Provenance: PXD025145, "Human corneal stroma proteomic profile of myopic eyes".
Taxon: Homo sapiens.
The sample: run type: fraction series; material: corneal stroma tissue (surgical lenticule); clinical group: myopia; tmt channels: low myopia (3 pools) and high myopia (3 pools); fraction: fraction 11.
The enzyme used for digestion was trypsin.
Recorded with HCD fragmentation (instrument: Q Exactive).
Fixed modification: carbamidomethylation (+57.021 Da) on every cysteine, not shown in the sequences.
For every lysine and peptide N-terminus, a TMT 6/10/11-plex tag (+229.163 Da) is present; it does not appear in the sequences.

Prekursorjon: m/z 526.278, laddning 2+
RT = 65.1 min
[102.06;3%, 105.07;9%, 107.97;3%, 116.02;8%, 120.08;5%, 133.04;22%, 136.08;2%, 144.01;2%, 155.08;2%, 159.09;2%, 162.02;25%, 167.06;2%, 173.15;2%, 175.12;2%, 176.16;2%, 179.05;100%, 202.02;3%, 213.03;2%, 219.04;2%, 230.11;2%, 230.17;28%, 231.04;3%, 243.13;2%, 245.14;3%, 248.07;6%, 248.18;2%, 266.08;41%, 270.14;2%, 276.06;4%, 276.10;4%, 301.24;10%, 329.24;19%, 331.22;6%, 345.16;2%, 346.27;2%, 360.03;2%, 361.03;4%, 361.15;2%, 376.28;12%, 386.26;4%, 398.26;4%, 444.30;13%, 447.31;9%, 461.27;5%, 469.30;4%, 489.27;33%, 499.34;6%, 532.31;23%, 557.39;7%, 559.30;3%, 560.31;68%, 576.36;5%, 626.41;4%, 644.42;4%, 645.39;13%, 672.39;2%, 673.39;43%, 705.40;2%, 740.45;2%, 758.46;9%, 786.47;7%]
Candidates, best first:
- VCALLSC (99%)
Elemental formula: C41[13C]4H79N10[15N]O13S2; Calculated monoisotopic mass: 1050.5405 Da; Explained intensity: 68%; Backbone bonds with an ion: 6 of 6; Neutral mass: 1050.541 Da; Termini: one end was not made by the enzyme
Annotation: 179.05 [y1] | 560.31 [b3] | 673.39 [b4] | 266.08 [y2] | 489.27 [b2] | 230.17 [whole tag] | 532.31 [a3] | 133.04 [immonium C(cam)] | 329.24 [b1] | 645.39 [a4] | 301.24 [a1] | 786.47 [b5] | 248.07 [y2-H2O] | 461.27 [a2] | 345.16 [CAL internal] | 361.15 [y3-H2O]